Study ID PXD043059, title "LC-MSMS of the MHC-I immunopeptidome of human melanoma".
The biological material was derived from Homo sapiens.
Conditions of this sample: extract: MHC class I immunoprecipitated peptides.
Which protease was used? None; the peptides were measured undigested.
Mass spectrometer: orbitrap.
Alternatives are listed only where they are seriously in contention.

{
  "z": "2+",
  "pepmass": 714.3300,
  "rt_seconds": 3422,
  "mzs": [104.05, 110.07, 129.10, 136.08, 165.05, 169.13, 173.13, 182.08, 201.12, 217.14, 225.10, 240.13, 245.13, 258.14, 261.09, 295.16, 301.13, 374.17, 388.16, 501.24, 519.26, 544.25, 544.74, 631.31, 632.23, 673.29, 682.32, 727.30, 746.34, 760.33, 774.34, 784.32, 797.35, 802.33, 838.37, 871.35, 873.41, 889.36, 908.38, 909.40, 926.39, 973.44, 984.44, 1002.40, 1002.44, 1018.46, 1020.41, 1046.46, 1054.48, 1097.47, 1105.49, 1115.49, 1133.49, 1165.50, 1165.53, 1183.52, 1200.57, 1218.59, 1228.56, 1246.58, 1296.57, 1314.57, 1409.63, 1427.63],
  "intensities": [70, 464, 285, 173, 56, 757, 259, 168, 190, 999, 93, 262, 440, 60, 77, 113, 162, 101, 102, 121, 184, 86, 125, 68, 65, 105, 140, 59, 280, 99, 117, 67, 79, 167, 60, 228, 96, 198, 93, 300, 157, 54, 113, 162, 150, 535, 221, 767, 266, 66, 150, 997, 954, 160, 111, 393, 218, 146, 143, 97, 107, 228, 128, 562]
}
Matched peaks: 104.05: imm(M), 110.07: imm(H), 136.08: imm(Y), 173.13: int(SL-28), 182.08: y1, 201.12: int(SL), 217.14: a2, 225.10: int(HS), 240.13: int(EK-18), 245.13: b2, 258.14: int(EK), 261.09: int(ME), 295.16: y2, 301.13: int(YH), 374.17: b3, 388.16: int(YHS), 501.24: y4-18, 519.26: y4, 631.31: b5, 682.32: y5, 746.34: b6, 797.35: y6, 908.38: y7-18, 909.40: b7, 926.39: y7, 1018.46: a8, 1046.46: b8, 1054.48: y8, 1105.49: a9, 1115.49: b9-18, 1133.49: b9, 1165.53: y9-18, 1183.52: y9, 1218.59: a10, 1228.56: b10-18, 1246.58: b10, 1296.57: y10-18, 1314.57: y10
Assignment: LMEKEDYHSLY, 0.99
Modifications: none
Chemical formula: C64H94N14O21S
Bond coverage: 10 of 10
Organism: Homo sapiens